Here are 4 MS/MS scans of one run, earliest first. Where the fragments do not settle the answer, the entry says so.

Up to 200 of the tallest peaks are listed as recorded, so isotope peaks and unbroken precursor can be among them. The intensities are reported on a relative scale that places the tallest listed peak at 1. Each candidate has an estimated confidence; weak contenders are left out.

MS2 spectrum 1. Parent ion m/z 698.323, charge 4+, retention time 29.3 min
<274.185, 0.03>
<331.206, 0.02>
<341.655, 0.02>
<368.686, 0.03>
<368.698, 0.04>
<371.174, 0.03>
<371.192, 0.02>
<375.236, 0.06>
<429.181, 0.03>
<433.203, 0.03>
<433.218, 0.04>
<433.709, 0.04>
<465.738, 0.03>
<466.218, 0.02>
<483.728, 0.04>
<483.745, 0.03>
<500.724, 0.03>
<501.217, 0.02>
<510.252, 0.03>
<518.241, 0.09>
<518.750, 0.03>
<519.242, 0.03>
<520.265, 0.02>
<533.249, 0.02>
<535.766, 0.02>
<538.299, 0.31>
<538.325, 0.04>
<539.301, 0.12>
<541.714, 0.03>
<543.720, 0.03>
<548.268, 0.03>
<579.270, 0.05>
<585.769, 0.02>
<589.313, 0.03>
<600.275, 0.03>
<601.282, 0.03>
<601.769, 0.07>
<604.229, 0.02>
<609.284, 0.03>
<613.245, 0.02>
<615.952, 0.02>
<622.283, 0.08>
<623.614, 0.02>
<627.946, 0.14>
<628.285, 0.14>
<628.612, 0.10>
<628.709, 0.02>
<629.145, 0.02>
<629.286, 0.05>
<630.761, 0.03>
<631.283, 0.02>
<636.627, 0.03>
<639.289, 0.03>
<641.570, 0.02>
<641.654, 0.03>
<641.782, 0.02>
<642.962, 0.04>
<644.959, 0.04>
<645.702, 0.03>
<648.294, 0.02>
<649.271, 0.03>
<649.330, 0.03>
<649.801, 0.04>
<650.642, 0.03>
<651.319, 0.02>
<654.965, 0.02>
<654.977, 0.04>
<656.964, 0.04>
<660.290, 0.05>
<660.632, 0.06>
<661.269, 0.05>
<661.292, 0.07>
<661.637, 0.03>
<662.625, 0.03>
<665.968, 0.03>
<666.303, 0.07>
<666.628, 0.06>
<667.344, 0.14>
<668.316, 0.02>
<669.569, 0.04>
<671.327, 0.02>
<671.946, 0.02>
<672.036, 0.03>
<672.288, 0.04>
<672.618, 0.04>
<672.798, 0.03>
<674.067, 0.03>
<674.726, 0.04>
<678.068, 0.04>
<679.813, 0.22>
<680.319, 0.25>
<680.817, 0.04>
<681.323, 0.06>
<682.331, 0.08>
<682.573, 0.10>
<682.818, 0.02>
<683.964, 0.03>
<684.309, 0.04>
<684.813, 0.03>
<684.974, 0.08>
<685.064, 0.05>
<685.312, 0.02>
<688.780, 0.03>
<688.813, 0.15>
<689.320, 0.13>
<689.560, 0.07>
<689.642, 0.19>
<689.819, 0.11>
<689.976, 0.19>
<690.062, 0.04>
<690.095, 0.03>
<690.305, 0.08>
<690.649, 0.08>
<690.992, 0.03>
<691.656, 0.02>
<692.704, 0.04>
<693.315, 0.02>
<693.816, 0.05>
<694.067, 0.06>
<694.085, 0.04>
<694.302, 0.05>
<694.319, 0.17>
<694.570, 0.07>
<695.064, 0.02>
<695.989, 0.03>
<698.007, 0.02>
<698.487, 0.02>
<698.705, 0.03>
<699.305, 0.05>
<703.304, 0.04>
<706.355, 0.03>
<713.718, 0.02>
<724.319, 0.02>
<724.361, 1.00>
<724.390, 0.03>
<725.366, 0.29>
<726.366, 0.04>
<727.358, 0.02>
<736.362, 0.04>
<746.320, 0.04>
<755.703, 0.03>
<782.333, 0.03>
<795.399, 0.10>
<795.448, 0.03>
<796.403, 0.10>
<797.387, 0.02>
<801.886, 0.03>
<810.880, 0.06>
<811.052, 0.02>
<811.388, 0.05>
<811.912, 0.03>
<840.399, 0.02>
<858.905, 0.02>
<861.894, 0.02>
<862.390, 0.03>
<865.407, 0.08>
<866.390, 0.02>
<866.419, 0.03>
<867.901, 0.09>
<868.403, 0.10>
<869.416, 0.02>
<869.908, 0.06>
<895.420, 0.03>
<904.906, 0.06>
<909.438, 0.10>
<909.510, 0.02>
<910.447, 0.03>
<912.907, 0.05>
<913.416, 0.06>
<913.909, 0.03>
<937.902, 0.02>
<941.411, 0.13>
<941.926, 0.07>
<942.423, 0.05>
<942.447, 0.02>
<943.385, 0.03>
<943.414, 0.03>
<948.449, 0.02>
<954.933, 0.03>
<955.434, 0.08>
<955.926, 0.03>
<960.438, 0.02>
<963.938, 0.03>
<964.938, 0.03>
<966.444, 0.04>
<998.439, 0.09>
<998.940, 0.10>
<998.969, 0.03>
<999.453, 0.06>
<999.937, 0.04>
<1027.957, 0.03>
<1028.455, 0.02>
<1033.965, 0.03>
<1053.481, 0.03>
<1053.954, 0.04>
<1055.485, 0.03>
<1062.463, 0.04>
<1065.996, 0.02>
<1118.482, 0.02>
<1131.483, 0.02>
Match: unassigned

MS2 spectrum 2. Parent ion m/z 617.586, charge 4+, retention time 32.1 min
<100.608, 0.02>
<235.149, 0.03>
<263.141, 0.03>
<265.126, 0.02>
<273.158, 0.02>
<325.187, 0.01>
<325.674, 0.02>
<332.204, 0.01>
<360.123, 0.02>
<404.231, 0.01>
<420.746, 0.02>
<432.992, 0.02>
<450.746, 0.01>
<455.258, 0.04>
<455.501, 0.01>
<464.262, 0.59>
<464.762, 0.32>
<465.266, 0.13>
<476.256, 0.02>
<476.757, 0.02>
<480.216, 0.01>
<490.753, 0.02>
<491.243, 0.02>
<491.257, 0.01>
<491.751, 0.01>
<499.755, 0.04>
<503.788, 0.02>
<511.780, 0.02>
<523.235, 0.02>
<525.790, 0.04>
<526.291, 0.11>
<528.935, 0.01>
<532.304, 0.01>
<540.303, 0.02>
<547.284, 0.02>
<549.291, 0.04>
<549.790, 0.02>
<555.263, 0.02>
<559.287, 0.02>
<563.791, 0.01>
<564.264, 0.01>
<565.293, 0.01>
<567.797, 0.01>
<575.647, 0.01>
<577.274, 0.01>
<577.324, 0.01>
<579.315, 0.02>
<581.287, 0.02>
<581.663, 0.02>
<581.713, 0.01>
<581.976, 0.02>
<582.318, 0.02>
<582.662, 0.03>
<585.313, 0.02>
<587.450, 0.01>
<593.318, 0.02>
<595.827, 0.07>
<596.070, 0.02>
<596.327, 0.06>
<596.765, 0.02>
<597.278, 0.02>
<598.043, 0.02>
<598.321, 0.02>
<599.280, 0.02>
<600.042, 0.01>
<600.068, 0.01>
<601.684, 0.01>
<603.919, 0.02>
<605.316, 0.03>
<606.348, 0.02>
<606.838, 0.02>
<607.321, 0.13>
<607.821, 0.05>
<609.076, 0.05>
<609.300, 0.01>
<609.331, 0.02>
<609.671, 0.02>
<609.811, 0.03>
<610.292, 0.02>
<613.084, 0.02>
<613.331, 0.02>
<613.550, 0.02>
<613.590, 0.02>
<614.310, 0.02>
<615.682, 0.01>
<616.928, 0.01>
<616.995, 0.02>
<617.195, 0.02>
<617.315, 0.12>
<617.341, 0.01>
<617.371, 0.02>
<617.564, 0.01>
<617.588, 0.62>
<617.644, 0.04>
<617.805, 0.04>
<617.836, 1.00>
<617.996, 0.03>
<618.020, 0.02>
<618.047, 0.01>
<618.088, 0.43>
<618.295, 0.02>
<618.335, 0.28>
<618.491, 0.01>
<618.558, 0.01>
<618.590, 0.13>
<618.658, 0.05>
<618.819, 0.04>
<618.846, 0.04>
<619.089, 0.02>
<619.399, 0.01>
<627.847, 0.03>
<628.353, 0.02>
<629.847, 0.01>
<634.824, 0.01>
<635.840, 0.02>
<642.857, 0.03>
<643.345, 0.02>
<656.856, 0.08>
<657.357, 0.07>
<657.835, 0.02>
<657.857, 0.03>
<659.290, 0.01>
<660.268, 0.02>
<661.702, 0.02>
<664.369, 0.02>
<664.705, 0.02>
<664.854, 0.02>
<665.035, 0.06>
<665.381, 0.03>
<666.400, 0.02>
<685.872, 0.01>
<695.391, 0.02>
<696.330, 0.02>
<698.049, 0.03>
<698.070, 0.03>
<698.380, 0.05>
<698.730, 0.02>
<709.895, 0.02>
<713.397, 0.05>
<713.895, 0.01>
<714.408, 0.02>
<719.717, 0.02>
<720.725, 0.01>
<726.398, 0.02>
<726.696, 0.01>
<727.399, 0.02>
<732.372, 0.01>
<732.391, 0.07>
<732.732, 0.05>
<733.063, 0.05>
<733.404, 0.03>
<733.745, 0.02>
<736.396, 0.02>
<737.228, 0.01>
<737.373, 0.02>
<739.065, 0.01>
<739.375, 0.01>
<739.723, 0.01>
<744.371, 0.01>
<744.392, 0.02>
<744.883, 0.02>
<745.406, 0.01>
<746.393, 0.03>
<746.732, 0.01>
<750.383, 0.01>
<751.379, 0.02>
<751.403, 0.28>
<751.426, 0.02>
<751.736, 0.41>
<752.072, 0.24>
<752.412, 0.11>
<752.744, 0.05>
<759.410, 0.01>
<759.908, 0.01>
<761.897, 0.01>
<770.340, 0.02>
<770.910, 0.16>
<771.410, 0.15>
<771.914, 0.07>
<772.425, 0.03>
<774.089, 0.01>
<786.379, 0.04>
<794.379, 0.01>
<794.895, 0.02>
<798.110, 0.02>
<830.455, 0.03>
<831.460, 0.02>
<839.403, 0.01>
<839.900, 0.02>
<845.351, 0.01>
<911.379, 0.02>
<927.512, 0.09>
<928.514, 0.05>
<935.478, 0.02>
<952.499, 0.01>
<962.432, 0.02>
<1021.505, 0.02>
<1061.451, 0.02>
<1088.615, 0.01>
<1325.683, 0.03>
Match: no reliable match

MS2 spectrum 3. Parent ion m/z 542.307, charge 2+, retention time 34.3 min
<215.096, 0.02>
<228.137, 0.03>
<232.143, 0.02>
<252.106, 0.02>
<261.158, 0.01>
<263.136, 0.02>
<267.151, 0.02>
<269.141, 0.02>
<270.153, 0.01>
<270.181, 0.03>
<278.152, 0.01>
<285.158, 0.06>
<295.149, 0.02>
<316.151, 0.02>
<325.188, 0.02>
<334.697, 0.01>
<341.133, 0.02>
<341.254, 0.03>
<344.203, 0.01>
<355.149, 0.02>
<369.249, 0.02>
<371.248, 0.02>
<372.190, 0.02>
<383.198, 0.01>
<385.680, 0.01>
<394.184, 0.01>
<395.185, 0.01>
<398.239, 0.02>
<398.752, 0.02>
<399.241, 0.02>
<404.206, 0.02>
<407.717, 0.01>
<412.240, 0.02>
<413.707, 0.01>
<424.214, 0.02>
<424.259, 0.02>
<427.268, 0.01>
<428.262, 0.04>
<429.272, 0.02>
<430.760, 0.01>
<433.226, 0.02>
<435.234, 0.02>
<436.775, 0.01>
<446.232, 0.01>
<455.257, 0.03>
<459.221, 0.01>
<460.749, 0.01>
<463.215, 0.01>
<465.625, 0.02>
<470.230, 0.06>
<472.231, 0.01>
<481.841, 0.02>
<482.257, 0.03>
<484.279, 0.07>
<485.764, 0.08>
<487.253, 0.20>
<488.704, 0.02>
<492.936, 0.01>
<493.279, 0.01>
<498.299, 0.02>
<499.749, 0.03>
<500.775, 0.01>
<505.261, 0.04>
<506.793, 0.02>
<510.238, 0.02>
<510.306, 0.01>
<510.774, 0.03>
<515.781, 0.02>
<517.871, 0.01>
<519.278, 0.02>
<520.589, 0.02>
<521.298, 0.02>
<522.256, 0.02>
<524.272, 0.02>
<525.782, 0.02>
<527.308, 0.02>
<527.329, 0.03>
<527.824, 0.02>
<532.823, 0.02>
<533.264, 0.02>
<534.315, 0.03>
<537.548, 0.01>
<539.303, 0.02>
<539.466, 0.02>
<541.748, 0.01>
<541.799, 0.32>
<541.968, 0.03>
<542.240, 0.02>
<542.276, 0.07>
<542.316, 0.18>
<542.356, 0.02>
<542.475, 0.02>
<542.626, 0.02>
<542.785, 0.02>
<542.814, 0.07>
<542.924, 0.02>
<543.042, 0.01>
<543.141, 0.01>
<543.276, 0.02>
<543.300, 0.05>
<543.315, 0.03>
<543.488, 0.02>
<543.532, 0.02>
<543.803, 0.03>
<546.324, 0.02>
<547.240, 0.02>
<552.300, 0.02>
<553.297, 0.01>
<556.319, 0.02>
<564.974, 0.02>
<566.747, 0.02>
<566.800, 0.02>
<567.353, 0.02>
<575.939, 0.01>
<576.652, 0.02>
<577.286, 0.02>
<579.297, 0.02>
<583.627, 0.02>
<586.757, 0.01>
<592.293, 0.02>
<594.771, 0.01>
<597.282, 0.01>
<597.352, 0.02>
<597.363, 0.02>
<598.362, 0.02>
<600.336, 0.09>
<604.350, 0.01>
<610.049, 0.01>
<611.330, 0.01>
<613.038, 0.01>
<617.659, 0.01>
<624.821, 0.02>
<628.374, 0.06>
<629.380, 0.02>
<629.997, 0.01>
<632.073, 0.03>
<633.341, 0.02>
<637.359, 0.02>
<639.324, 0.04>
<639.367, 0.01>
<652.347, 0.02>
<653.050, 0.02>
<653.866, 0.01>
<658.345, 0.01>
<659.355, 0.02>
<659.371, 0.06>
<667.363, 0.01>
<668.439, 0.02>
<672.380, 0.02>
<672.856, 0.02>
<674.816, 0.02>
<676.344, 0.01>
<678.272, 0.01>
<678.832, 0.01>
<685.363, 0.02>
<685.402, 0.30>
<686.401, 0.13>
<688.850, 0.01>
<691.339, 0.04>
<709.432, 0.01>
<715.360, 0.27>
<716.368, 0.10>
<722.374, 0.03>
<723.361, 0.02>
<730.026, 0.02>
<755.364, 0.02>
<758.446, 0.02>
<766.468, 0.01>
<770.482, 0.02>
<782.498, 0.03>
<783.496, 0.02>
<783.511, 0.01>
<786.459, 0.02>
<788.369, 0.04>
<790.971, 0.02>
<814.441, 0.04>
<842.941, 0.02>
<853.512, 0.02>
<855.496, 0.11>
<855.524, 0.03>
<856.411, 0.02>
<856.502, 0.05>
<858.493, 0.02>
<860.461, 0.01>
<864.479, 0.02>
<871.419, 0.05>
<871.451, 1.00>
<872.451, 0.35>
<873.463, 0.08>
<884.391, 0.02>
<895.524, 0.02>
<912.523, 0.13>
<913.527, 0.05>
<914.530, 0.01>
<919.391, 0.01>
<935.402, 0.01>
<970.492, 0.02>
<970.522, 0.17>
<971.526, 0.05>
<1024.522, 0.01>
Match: IVGVDLPQN[+0.9840]K
How sure: 60%
Runners-up: IVGVDLPQ[+0.9840]NK [35%]
Assigned peaks, assuming the first: b3 = 270.181; a4 = 341.254; b4 = 369.249; y3-H2O = 372.190; y7^2 = 407.717; y4-NH3 = 470.230; b5 = 484.279; y9^2 = 485.764; y4 = 487.253; b6 = 597.363; y5 = 600.336; y6 = 715.360; y6 isotope = 716.368; y7 = 814.441; y8 = 871.451; y8 isotope = 872.451; y9 = 970.522; y9 isotope = 971.526

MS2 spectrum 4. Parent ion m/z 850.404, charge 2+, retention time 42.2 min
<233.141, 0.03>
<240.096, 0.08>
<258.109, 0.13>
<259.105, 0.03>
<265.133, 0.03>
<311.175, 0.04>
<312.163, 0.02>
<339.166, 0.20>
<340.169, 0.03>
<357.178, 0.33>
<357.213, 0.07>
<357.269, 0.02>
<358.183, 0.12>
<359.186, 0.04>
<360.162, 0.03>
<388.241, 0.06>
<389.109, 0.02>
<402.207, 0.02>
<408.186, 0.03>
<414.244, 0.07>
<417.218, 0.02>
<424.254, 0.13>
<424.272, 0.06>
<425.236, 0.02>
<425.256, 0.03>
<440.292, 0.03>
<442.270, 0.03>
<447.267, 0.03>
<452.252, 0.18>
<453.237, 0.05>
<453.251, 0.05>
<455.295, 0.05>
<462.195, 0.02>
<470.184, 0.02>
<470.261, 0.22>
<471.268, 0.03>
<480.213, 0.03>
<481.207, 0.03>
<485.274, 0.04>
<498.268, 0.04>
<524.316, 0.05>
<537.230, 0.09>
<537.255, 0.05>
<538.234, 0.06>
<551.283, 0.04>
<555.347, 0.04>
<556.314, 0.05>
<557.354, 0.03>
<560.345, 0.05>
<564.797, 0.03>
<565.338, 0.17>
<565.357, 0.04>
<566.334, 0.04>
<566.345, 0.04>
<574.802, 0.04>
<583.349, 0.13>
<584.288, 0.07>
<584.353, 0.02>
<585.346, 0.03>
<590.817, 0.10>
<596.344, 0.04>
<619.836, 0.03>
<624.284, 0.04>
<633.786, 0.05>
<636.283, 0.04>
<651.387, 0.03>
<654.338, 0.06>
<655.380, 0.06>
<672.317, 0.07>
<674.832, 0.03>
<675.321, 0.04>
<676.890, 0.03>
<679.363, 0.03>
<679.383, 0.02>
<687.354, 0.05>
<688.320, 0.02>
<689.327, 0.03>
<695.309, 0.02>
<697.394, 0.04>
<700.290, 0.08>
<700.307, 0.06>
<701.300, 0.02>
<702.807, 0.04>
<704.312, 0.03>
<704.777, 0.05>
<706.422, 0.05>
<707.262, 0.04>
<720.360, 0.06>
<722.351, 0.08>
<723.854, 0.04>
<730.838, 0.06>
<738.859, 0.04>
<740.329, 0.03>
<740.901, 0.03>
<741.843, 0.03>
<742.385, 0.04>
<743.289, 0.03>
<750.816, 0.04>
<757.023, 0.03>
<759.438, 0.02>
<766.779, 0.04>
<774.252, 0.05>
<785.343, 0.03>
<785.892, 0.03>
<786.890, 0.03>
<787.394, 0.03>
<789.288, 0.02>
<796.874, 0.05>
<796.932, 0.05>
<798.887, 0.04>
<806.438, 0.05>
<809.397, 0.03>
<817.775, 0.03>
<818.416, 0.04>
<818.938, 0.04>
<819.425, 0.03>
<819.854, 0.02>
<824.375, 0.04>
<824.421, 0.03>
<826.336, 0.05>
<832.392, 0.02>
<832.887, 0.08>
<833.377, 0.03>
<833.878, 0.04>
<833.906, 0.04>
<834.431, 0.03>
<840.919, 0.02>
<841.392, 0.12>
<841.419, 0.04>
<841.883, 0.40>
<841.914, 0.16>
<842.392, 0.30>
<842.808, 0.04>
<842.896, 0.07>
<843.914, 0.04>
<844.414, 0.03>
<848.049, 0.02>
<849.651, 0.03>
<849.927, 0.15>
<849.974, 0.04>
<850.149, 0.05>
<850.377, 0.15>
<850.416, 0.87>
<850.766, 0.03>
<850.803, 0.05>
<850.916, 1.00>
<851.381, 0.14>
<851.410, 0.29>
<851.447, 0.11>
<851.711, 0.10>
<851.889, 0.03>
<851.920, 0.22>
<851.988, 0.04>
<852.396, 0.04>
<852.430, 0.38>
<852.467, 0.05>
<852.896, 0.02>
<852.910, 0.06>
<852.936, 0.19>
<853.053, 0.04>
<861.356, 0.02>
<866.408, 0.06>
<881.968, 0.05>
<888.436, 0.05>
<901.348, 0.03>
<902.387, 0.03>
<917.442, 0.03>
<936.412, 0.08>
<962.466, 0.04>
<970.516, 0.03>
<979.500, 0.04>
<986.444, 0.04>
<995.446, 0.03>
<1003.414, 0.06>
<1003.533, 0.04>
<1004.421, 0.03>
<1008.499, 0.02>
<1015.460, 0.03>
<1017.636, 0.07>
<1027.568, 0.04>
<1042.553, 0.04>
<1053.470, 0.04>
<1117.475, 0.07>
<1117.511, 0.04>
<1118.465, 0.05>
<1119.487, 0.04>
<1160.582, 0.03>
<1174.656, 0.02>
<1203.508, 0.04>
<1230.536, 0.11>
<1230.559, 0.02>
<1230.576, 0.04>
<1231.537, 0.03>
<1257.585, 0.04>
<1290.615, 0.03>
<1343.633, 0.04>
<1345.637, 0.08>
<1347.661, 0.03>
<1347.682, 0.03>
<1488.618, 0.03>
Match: EQVILNTW[+15.9949]YGGEM[+15.9949]K
How sure: 75%
Runners-up: other [25%]
Assigned peaks: b2-H2O = 240.096; b2 = 258.109; b3-H2O = 339.166; b3-H2O isotope = 340.169; b3 = 357.178; b3 isotope = 358.183; b3 2nd isotope = 359.186; a4 = 442.270; b4-H2O = 452.252; b4-NH3 = 453.237; b4-H2O isotope = 453.251; y4-H2O = 462.195; b4 = 470.261; b4 isotope = 471.268; y4 = 480.213; y5 = 537.230; y5 isotope = 538.234; a5 = 555.347; b5-H2O = 565.338; b5-H2O isotope = 566.345; b5 = 583.349; b5 isotope = 584.353; y11^2 = 672.317; b6-H2O = 679.383; b6 = 697.394; y6 = 700.290; y13^2 = 785.892; p-H2O^2 = 841.392; p-NH3^2 = 841.883; p-NH3^2 isotope = 842.392; p-NH3^2 2nd isotope = 842.896; y7 = 902.387; y8 = 1003.414; y8 isotope = 1004.421; y9-CH4SO = 1053.470; y9 = 1117.475; y10 = 1230.536; y10 isotope = 1231.537; y11 = 1343.633

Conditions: Protease used: trypsin. The instrument in this experiment was timsTOF Pro.